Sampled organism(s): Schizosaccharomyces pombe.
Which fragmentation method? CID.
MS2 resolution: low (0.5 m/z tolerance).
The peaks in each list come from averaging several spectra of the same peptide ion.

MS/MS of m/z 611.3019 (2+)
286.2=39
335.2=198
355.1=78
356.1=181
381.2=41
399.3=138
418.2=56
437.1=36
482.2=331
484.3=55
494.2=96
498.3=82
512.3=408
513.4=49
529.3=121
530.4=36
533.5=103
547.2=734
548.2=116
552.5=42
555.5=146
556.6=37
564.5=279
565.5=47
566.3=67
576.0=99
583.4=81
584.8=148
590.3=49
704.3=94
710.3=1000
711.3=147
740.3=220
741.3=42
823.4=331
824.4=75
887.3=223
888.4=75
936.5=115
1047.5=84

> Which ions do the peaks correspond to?
b(3) at 286.2, y(2) at 335.2, b(4)-H2O at 381.2, b(4) at 399.3, y(3) at 482.2, a(5) at 484.3, b(5) at 512.3, b(5) M+1 at 513.4, y(8)^2+ at 533.5, y(5) at 710.3, y(5) M+1 at 711.3, b(7) at 740.3, b(7) M+1 at 741.3, y(6) at 823.4, y(6) M+1 at 824.4, y(7) at 936.5, b(9) at 1047.5

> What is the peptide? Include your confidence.
GVELIVEM(+15.99)C(+57.02)R [99%]

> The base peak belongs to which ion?
What appears at m/z 710.3 is y(5), namely the last 5 residues (VEMCR), charge 1+.

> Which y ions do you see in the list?
y2, y3, y5, y6, y7 and y8.

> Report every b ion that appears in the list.
b3, b4, b5, b7 and b9.